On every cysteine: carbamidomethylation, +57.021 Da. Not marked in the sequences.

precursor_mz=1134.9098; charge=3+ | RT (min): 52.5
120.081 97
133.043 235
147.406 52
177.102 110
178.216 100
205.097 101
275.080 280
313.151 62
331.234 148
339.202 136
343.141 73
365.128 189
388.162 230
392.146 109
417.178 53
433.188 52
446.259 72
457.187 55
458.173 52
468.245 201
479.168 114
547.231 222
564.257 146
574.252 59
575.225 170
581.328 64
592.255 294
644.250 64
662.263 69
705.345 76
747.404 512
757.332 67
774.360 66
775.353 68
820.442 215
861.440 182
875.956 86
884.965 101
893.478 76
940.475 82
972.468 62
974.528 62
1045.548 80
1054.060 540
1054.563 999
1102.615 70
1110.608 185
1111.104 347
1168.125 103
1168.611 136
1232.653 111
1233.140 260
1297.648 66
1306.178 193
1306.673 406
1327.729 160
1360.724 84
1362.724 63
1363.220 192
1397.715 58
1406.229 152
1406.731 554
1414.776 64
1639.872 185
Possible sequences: {"GFCNISLFEDLPLQEPQSPQKLNPGFDLAK": "99%"}
Modifications: only the fixed ones | Error: +3.2 ppm | Intensity explained: 84% | Backbone bonds with an ion: 20 of 29 | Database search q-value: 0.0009
Ions assigned:
120.081 imm F
133.043 imm C(cam)
177.102 a2
205.097 b2
275.080 internal-CN
313.151 internal-PQS
331.234 y3
339.202 internal-PLQ
365.128 b3
388.162 internal-CNI
392.146 internal-FED
417.178 internal-PGFD
446.259 y4
468.245 internal-PLQE
479.168 b4
564.257 a5
574.252 b5-H2O
575.225 b5-NH3
592.255 b5
662.263 b6-NH3
747.404 y7
774.360 b7-H2O
775.353 b7-NH3
820.442 y15²⁺
861.440 y8
875.956 y16-H2O²⁺
884.965 y16²⁺
940.475 y17-NH3²⁺
974.528 y9
1045.548 y19-NH3²⁺
1054.060 y19²⁺
1054.563 y19²⁺ M+1
1102.615 y10
1110.608 y20²⁺
1111.104 y20²⁺ M+1
1168.125 y21²⁺
1168.611 y21²⁺ M+1
1232.653 y22²⁺
1233.140 y22²⁺ M+1
1297.648 y23-NH3²⁺
1306.178 y23²⁺
1306.673 y23²⁺ M+1
1327.729 y12
1362.724 y24²⁺
1363.220 y24²⁺ M+1
1397.715 y13-NH3
1406.229 y25²⁺
1414.776 y13
1639.872 y15

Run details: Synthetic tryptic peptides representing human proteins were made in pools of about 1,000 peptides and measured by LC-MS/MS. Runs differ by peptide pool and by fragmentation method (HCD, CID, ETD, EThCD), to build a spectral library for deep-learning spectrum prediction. Experimental condition: run type: standard; material: synthetic tryptic peptide pool. The peptide ions were fragmented by HCD; the mass spectrometer was Orbitrap Fusion ETD. Source: synthetic peptides.